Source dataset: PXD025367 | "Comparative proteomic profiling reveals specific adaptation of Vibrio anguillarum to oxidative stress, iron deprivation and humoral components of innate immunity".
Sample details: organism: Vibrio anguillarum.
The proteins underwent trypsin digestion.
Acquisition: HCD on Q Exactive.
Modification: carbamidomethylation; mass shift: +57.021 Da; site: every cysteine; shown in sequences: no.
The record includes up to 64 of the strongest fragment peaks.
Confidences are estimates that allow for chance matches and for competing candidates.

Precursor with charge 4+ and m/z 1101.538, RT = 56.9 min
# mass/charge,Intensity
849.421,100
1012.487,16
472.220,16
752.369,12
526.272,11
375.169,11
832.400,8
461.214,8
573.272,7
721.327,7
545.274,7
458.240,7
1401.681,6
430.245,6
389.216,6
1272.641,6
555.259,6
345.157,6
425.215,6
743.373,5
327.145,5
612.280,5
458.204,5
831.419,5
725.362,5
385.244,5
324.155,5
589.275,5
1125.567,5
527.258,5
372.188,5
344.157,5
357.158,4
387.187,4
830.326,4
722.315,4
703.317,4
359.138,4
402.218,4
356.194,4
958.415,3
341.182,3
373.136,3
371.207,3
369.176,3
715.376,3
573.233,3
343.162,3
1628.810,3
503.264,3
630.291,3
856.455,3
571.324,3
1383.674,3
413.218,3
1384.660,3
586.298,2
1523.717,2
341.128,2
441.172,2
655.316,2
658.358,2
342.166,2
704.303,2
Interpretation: DGIWTGLITCLKPCTVDEQLMNTQNIQ[+0.9840]FLYPPEHQNK
Confidence in the match: highly likely, 85%
Runners-up: none close
Formula: C194H300N50O61S3 | Observed mass: 4402.123 Da
Annotated peaks:
y7 849.421
y8 1012.487
b4 472.220
y6 752.369
y4 526.272
internal-ITC 375.169
y7-NH3 832.400
internal-PPEH 461.214
b5 573.272
a5 545.274
internal-GIWT 458.240
y11 1401.681
y3 389.216
y10 1272.641
b5-H2O 555.259
internal-WTG 345.157
y7++ 425.215
b7 743.373
internal-WTG-H2O 327.145
b6-H2O 612.280
internal-PCTV 458.204
y7-H2O 831.419
b7-H2O 725.362
internal-TGLI 385.244
internal-PPE 324.155
internal-PPEHQ 589.275
y9 1125.567
y3-NH3 372.188
internal-NTQ 344.157
internal-ITC-H2O 357.158
internal-PPEHQN 703.317
internal-PCT 359.138
internal-CLK 402.218
internal-QNI 356.194
internal-DEQ 373.136
y3-H2O 371.207
a7 715.376
internal-PCTVD 573.233
y13 1628.810
internal-TCLK 503.264
b6 630.291
b8 856.455
y11-H2O 1383.674
y11-NH3 1384.660
y14+++ 586.298
internal-PCT-H2O 341.128
y5 655.316